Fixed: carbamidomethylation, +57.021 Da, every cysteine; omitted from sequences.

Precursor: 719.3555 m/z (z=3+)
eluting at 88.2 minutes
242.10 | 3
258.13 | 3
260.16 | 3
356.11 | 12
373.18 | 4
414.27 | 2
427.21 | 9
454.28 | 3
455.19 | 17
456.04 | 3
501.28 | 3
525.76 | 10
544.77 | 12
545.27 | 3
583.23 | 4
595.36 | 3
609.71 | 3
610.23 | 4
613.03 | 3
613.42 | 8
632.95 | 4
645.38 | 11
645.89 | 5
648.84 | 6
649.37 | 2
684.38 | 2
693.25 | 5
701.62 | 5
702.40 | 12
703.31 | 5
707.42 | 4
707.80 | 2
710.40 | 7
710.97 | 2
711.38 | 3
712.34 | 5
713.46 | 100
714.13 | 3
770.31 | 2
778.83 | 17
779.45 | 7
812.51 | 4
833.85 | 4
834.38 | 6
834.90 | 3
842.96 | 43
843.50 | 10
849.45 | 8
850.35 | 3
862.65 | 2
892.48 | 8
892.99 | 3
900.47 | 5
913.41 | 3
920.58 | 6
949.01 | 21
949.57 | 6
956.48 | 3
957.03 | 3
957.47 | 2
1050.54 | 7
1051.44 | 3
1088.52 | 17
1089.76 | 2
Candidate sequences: {"QMLVQEMAHPAAFGGSSPLGK": "99%"}
Modified residues: none
Molecular formula: C94H150N26O28S2
Calculated monoisotopic mass: 2155.0554 Da
Error: -5.0 ppm
Share of listed intensity explained: 72%
Bonds covered: 12 of 20
Neutral mass: 2155.045 Da
Order not fixed by the main ion series: Q1-M2, E6-M7, P10-A12, G15-S16, P18-K21
Assigned peaks: y4 = 414.27, y5 +S = 501.28, y7 +GS = 645.38, y8 +G = 702.40, y9 +F = 849.45, y12 +PAA = 1088.52, y12 2+ = 544.77, y13 2+ +H = 613.42, y14 2+ +A = 648.84, y16 2+ +EM = 778.83, y17 2+ +Q = 842.96, y18 2+ +V = 892.48, y19 2+ +L = 949.01, b2 +QM = 260.16, b3 +L = 373.18, y8-H2O = 684.38, b2-H2O = 242.10, b3-NH3 = 356.11, b4-H2O = 454.28, b4-NH3 = 455.19, b6-NH3 = 712.34, b8-H2O = 913.41, b9-H2O = 1050.54, b9-H2O 2+ = 525.76, y14-H2O 3+ or y14-NH3 3+ = 427.21, precursor-H2O 3+ = 713.46, b4-NH3 iso1 = 456.04, y8 iso1 = 703.31, y9 iso1 = 850.35

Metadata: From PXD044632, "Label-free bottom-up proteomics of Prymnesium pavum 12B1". The sample comes from Prymnesium parvum. Experimental condition: strain: 12B1; material: lyophilized cell pellet; extract: tryptic peptides (urea/SDS lysate). Digestion enzyme: trypsin. Mass spectrometer: Orbitrap Fusion. Fragmentation method: CID. Low-resolution MS/MS; allow 0.5 m/z on fragment masses.